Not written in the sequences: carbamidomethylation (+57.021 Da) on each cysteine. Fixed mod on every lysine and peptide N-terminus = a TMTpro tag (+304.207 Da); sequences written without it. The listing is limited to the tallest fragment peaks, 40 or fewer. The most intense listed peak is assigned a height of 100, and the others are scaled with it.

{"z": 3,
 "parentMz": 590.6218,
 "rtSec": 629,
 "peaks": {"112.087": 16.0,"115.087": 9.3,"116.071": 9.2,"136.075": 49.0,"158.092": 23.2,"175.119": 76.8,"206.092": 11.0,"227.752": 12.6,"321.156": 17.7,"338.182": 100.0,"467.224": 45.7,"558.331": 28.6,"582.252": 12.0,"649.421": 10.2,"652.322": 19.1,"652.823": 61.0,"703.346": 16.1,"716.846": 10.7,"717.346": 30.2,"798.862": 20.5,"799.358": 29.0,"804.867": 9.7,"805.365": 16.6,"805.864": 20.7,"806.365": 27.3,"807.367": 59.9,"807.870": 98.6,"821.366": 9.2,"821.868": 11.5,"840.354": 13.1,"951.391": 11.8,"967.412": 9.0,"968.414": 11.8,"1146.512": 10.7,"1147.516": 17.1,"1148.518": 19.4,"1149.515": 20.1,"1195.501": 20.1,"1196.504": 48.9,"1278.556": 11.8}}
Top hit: NRPMQQEDEYR
How sure: confident
Alternative assignments: none close
Modifications: only the fixed ones | Bond coverage: 6 of 10 | From protein: Autophagy-related protein 2 homolog B (ATG2B, Q96BY7) | Residues: 355-365 | Species: Homo sapiens | Precursor neutral mass: 1768.844 Da
Peak identities:
m/z 112.087: immonium R-17
m/z 136.075: immonium Y
m/z 158.092: y1-17
m/z 175.119: y1
m/z 321.156: y2-17
m/z 338.182: y2
m/z 467.224: y3
m/z 558.331: b2-17
m/z 582.252: y4
m/z 652.322: b8^2+
m/z 716.846: b9^2+
m/z 967.412: y7
m/z 1195.501: y9

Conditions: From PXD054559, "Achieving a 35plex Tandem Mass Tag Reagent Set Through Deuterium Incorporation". The sample originates from Homo sapiens. Sample conditions: material: cells. The digestion used trypsin. The technique used to fragment the peptides was HCD.